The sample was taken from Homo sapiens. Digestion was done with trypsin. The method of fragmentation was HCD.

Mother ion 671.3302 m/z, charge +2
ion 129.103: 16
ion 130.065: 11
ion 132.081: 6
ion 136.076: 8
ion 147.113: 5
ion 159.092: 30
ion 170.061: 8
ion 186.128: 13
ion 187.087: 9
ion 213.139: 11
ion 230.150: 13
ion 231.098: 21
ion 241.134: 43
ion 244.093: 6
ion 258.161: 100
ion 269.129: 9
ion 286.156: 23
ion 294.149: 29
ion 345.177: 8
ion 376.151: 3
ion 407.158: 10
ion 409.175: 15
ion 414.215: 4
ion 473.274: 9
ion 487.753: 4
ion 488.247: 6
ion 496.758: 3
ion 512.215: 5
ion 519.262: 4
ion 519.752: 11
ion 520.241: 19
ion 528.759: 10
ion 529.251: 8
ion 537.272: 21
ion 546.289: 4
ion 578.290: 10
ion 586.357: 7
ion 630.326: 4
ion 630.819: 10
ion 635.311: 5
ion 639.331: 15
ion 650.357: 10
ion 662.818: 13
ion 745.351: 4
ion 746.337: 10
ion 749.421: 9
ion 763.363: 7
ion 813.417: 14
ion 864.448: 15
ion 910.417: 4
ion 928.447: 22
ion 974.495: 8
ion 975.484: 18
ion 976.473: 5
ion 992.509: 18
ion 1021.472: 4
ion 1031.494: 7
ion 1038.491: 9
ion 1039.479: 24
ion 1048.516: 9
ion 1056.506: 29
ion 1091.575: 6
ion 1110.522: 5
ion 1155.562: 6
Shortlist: {"WVQDYIKDM(+15.99)K": "99%"}
PTMs: oxidation on M9
Chemical formula: C61H92N14O18S
Explained intensity: 71%
Cleavages seen: 9 of 9
Protein match: C-C motif chemokine 14 (CCL14, Q16627)
Position in protein: 82-91
Residues the ladder does not order: none
Assigned peaks:
147.113: y1
294.149: y2
409.175: y3
537.272: y4
650.357: y5
813.417: y6
928.447: y7
1056.506: y8
528.759: y8++
1155.562: y9
578.290: y9++
286.156: b2
414.215: b3
1048.516: b8
129.103: y1-H2O
230.150: y2-CH4SO
345.177: y3-CH4SO
473.274: y4-CH4SO
519.262: y4-H2O
520.241: y4-NH3
586.357: y5-CH4SO
749.421: y6-CH4SO
864.448: y7-CH4SO
992.509: y8-CH4SO
1038.491: y8-H2O
1039.479: y8-NH3
496.758: y8-CH4SO++
519.752: y8-H2O++
1091.575: y9-CH4SO
546.289: y9-CH4SO++
512.215: b4-NH3
1031.494: b8-NH3
258.161: a2
639.331: precursor-CH4SO++
662.818: precursor-NH3++
244.093: QD internal
407.158: QDY internal
136.076: immonium Y
159.092: immonium W